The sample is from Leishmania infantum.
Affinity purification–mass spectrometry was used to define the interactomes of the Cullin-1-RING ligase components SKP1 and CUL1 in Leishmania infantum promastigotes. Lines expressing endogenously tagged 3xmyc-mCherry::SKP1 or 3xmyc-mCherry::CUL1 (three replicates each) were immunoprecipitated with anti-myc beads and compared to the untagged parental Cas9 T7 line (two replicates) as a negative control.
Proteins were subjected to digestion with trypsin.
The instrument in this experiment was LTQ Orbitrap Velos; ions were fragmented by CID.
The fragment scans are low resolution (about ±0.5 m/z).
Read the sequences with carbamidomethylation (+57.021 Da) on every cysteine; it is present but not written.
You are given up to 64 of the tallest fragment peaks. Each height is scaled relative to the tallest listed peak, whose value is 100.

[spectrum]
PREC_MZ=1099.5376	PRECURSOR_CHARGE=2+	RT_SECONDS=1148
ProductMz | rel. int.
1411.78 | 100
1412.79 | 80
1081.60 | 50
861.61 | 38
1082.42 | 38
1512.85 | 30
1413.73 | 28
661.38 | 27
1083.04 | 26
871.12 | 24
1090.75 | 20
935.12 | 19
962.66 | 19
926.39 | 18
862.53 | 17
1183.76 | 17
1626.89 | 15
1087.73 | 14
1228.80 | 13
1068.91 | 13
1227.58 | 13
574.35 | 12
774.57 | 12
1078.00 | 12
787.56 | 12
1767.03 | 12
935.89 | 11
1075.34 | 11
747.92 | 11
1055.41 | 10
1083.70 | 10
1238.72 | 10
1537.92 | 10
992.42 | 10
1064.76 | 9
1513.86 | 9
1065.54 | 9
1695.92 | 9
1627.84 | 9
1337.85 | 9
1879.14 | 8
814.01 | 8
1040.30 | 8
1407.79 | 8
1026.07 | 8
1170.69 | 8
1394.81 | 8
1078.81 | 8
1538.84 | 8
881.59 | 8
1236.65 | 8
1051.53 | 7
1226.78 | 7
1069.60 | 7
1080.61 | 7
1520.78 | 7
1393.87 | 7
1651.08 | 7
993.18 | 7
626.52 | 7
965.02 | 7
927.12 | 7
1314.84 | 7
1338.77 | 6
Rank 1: TLDEINTPSGAHTSISAAEQR
P(correct): 0.99
Modifications: none; Elemental formula: C90H148N28O36; Mass error: -0.2 ppm; Share of listed intensity explained: 65%; Bonds covered: 14 of 20; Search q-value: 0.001; Protein match: Tetratricopeptide_repeat_-_putative (LINF_210010900, A0A6L0XCD5); Location: 851-871; Protein's organism: Leishmania infantum
Assignments: y5 = 574.35, y6 = 661.38, y7 = 774.57, y8 = 861.61, y9 = 962.66, y11 = 1170.69, y12 = 1227.58, y13 = 1314.84, y14 = 1411.78, y15 = 1512.85, y16 = 1626.89, y16++ = 814.01, y18++ = 935.12, b7 = 787.56, b12 = 1236.65, b13 = 1337.85, b15 = 1537.92, b17 = 1695.92, b18 = 1767.03, y14-H2O = 1393.87, y14-NH3 = 1394.81, y20-H2O++ = 1040.30, b11-H2O = 1081.60, b14-NH3 = 1407.79, b15-NH3 = 1520.78, precursor-H2O++ = 1090.75, y8 M+1 = 862.53, b11-H2O M+1 = 1082.42, b13 M+1 = 1338.77, y14 M+1 = 1412.79, y15 M+1 = 1513.86, b15 M+1 = 1538.84, y16 M+1 = 1627.84